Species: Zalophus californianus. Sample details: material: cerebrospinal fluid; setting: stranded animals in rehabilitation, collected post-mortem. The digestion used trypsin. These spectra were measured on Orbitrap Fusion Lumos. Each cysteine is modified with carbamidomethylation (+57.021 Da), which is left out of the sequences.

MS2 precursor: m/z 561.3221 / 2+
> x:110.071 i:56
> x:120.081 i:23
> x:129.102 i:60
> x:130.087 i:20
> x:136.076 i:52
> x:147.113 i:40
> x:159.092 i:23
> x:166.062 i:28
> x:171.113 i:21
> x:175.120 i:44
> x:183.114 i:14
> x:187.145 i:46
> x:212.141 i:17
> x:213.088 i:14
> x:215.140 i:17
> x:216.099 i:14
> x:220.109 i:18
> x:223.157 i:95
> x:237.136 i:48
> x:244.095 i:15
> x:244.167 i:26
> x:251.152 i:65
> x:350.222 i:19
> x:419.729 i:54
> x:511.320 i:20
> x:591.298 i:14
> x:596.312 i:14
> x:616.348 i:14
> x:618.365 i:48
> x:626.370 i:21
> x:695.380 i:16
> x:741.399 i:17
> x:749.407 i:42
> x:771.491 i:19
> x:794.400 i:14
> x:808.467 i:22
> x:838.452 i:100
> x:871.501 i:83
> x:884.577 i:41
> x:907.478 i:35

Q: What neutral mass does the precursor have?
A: With 1.00728 as the proton mass, (m/z − 1.00728) × 2 = 1120.630 Da.

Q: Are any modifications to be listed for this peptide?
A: The answer is no.

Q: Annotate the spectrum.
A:
ion	m/z
y1 +K	147.113
y5	626.370
y6 +D	741.399
y7 +P	838.452
y7(2+)	419.729
b2 +IG	171.113
y1-H2O	129.102
y1-NH3	130.087
internal PDLHQ	591.298
H immonium	110.071

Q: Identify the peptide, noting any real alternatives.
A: IGIPDLHQTK (99%)

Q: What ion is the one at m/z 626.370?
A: The ion at m/z 626.370 is y5, corresponding to the last 5 residues (LHQTK), charge 1+.